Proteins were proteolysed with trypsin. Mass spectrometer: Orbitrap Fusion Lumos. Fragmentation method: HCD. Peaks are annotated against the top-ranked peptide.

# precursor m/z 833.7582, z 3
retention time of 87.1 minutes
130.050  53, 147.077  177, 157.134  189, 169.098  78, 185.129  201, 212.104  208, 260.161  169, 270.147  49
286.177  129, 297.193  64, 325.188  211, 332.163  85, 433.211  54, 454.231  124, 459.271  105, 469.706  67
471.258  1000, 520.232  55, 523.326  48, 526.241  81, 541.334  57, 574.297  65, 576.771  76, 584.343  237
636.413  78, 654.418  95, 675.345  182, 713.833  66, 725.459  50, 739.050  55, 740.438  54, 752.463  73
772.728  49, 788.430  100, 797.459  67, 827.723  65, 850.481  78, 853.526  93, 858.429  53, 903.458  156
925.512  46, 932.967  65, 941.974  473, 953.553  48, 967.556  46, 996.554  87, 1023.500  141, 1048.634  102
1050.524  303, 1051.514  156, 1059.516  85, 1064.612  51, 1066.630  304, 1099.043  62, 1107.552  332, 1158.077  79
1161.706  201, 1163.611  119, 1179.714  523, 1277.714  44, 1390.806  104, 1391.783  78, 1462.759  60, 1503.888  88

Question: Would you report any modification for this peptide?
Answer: Yes, the peptide bears deamidation on N9.

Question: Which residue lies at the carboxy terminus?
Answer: Arginine, i.e. R.

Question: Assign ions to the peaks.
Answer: {"459.27": "y4", "574.30": "y5 +D", "675.35": "y6 +T", "788.43": "y7 +I", "903.46": "y8 +D", "1050.52": "y9 +F", "1163.61": "y10 +I", "1462.76": "y13 +ADI", "941.97": "y17++", "1023.50": "y18++ +Y", "1107.55": "y20++ +PA", "1158.08": "y21++ +T", "185.13": "b2 +AI", "286.18": "b3 +T", "932.97": "y17-H2O++", "1099.04": "y20-NH3++", "157.13": "a2", "270.15": "int. TPA", "332.16": "int. PAY", "433.21": "int. TPAY"}

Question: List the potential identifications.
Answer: AITPAYPAN(deam)HADIIFDITDGNLR
ID confidence: 0.90

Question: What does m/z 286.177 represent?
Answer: m/z 286.177 = b3; the first 3 residues (AIT), charge 1+.

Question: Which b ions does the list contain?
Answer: b2 and b3.

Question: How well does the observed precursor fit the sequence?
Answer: The error is +3.4 ppm, given a calculated m/z of 833.7553.

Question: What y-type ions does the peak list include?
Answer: y4, y5, y6, y7, y8, y9, y10, y13, y17, y18, y20 and y21.